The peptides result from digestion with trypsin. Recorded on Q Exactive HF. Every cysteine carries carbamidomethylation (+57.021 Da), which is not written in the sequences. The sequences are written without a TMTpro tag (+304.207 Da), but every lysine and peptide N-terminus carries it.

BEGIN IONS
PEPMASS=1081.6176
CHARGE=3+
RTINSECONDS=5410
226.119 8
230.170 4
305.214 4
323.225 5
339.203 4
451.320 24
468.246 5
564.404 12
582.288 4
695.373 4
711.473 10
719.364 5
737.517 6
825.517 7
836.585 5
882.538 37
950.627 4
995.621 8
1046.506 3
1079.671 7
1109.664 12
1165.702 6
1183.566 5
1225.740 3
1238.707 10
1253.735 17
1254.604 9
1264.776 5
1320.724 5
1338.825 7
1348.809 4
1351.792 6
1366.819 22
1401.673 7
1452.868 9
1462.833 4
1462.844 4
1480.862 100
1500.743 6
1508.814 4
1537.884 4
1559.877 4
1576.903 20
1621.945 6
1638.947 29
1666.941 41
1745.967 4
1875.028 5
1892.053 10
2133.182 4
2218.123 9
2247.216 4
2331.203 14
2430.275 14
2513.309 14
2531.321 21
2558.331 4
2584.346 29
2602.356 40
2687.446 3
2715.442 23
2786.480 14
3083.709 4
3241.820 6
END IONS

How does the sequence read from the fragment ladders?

The 3+ precursor ion, m/z 1081.6176, has neutral mass 3241.831 Da.

y ladder from the C-terminus, baseline water + proton = 19.018:
y1 451.320: +432.302 = K(+304.21)
y2 564.404: +113.084 = L/I
y3 711.473: +147.069 = F
y4 825.517: +114.044 = N
y5 882.538: +57.021 = G
y6 995.621: +113.083 = L/I
y7 1109.664: +114.043 = N
y8 1238.707: +129.043 = E
y9 1351.792: +113.085 = L/I
y11 1576.903: +225.111 = a gap consistent with P + Q
MH+ minus the last y ion: 1665.94 = a gap, left open

b series read N-terminus first; origin at a proton (1.007):
b1 737.517: +736.510 = K(+304.21) with the terminal +304.21
b2 836.585: +99.068 = V
b3 950.627: +114.042 = N
b4 1079.671: +129.044 = E
b6 1253.735: +174.064 = a mass that would fit S + S
b7 1366.819: +113.084 = L/I
b8 1480.862: +114.043 = N
b9 1666.941: +186.079 = W
b11 1892.053: +225.112 = a gap consistent with P + Q

What the steps support is KVNE[174.064]LNW[225.112]LENLGNFLK; they leave the rest open. Leu and Ile weigh the same, so both are written L.

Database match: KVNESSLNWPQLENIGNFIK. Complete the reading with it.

174.064 Da is SS, whose residues add up to 174.064.
225.112 Da is PQ, whose residues add up to 225.111.
Whole peptide: calculated 3241.828 Da, measured 3241.831.

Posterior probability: 99%
Peaks accounted for:
226.119,PQ internal
305.214,intact tag
339.203,PQL internal
451.320,y1
468.246,PQLE internal
564.404,y2
582.288,PQLEN internal
695.373,PQLENI internal
711.473,y3
737.517,b1
825.517,y4
836.585,b2
882.538,y5
950.627,b3
995.621,y6
1079.671,b4
1109.664,y7
1225.740,a6
1238.707,y8
1253.735,b6
1338.825,a7
1348.809,b7-H2O
1351.792,y9
1366.819,b7
1452.868,a8
1462.833,y10-NH3
1462.844,b8-H2O
1480.862,b8
1559.877,y11-NH3
1576.903,y11
1638.947,a9
1666.941,b9
1875.028,b11-NH3
1892.053,b11